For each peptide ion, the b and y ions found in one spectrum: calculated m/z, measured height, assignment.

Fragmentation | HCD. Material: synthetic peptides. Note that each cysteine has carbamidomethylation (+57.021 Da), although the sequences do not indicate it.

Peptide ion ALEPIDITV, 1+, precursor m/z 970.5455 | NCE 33
185.128	100	b_2
219.134	38	y_2
314.171	34	b_3
332.218	3	y_3
447.245	3	y_4
524.308	15	b_5
639.335	44	b_6
657.382	56	y_6
752.419	12	b_7
786.424	2	y_7
853.467	2	b_8

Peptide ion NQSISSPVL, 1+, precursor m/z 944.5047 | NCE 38
231.170	6	y_2
243.109	100	b_2
328.223	28	y_3
330.141	39	b_3

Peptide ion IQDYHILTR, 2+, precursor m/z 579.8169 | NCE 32
175.119	15	y_1
242.150	30	b_2
276.167	13	y_2
320.200	17	y_5(2+)
357.177	28	b_3
389.251	37	y_3
401.732	17	y_6(2+)
442.237	1	b_7(2+)
459.246	17	y_7(2+)
492.761	1	b_8(2+)
502.335	44	y_4
520.240	2	b_4
523.275	36	y_8(2+)
639.394	49	y_5
657.299	10	b_5
770.383	6	b_6
802.457	37	y_6
883.467	2	b_7
917.484	100	y_7
984.515	1	b_8
1045.542	20	y_8

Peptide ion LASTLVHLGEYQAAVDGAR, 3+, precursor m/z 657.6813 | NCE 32
175.119	70	y_1
185.128	80	b_2
303.178	55	y_3
418.204	37	y_4
517.273	45	y_5
588.310	65	y_6
659.347	100	y_7
693.842	38	y_13(2+)
743.376	14	y_14(2+)
787.406	20	y_8
893.958	48	y_17(2+)
929.476	29	y_18(2+)
950.469	17	y_9
1021.568	17	b_10
1136.533	41	y_11
1249.617	25	y_12
1386.676	28	y_13

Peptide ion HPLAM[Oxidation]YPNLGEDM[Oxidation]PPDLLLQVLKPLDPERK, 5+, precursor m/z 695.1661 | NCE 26
147.113	8	y_1
235.119	7	b_2
265.158	16	y_4(2+)
283.641	14	b_5(2+)
348.203	2	b_3
365.173	8	b_6(2+)
413.699	4	b_7(2+)
419.240	7	b_4
427.740	6	y_7(2+)
441.598	3	y_11(3+)
470.721	17	b_8(2+)
479.293	5	y_12(3+)
491.788	6	y_8(2+)
516.987	3	y_13(3+)
527.263	27	b_9(2+)
529.309	31	y_4
548.330	6	y_9(2+)
555.774	9	b_10(2+)
566.276	37	b_5
597.864	13	y_10(2+)
620.295	7	b_11(2+)
625.375	11	y_16(3+)
644.336	3	y_5
657.726	100	y_17(3+)
661.893	25	y_11(2+)
677.808	9	b_12(2+)
706.738	8	y_18(3+)
718.435	21	y_12(2+)
729.339	55	b_6
745.080	4	y_19(3+)
774.977	9	y_13(2+)
788.094	3	y_20(3+)
807.102	6	y_21(3+)
831.519	4	y_14(2+)
844.796	6	y_22(3+)
854.473	19	y_7
882.811	4	y_23(3+)
889.033	6	y_15(2+)
915.161	8	y_24(3+)
937.559	21	y_16(2+)
940.435	18	b_8
986.086	49	y_17(2+)
1053.519	4	b_9

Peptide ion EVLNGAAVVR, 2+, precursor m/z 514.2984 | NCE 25
175.119	22	y_1
229.118	100	b_2
274.187	26	y_2
342.202	18	b_3
343.701	4	y_7(2+)
373.256	24	y_3
400.243	13	y_8(2+)
444.293	66	y_4
515.330	43	y_5
572.352	74	y_6
686.394	68	y_7
799.478	55	y_8

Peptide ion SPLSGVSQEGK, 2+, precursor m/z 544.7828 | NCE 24
147.113	2	y_1
185.092	40	b_2
204.134	14	y_2
298.176	38	b_3
333.177	6	y_3
385.208	28	b_4
396.198	1	y_8(2+)
442.230	6	b_5
452.740	17	y_9(2+)
461.235	5	y_4
501.267	64	y_10(2+)
541.298	15	b_6
548.267	31	y_5
628.330	2	b_7
647.336	12	y_6
704.357	59	y_7
756.389	2	b_8
791.389	100	y_8
885.431	7	b_9
904.473	39	y_9
942.453	1	b_10
1001.526	1	y_10

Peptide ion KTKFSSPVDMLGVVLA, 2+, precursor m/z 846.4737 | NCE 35
203.139	72	y_2
230.150	17	b_2
302.207	11	y_3
358.245	9	b_3
495.766	57	b_9(2+)
505.313	11	b_4
561.287	48	b_10(2+)
592.345	14	b_5
617.829	32	b_11(2+)
646.339	100	b_12(2+)
679.377	31	b_6
695.874	66	b_13(2+)
745.408	18	b_14(2+)
801.950	4	b_15(2+)
875.499	15	b_8
990.525	41	b_9
1121.566	34	b_10
1234.650	17	b_11
1291.672	49	b_12
1390.740	25	b_13
1489.808	6	b_14

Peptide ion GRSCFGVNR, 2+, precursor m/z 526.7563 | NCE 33
175.119	74	y_1
214.130	17	b_2
289.162	14	y_2
301.162	10	b_3
333.145	8	b_6(2+)
388.230	6	y_3
445.252	58	y_4
461.193	7	b_4
592.320	56	y_5
608.261	12	b_5
665.282	47	b_6
752.351	38	y_6
764.351	54	b_7
839.383	100	y_7
878.394	50	b_8